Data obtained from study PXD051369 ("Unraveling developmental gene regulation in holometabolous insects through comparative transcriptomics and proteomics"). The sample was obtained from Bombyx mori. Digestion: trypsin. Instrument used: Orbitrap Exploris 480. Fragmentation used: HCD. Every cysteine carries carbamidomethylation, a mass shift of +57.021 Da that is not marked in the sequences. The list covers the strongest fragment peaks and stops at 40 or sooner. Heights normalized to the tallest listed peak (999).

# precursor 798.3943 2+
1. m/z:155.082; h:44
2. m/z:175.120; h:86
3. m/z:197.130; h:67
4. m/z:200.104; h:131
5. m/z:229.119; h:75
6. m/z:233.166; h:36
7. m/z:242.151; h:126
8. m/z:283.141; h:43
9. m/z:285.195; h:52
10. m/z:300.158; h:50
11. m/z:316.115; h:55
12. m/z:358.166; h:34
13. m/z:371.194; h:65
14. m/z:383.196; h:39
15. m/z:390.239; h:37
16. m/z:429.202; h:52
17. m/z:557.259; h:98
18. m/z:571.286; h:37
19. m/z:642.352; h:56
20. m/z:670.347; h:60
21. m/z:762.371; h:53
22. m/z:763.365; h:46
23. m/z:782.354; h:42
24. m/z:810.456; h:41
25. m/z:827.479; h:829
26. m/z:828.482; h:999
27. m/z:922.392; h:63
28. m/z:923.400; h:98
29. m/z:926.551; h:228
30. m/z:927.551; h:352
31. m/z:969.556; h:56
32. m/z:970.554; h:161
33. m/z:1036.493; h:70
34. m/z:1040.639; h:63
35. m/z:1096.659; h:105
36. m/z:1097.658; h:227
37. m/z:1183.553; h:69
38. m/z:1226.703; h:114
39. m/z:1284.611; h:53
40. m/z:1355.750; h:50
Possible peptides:
1) AGALTFLCGDEATAAK	0.90
PTMs: only the fixed ones
Precursor error: +5.0 ppm
Explained intensity: 6%
Order taken from the database: A1-A3, L4-L7, G9-A12, T13-K16
Fragment annotation:
200.104 b3
390.239 y4
762.371 y8
922.392 y9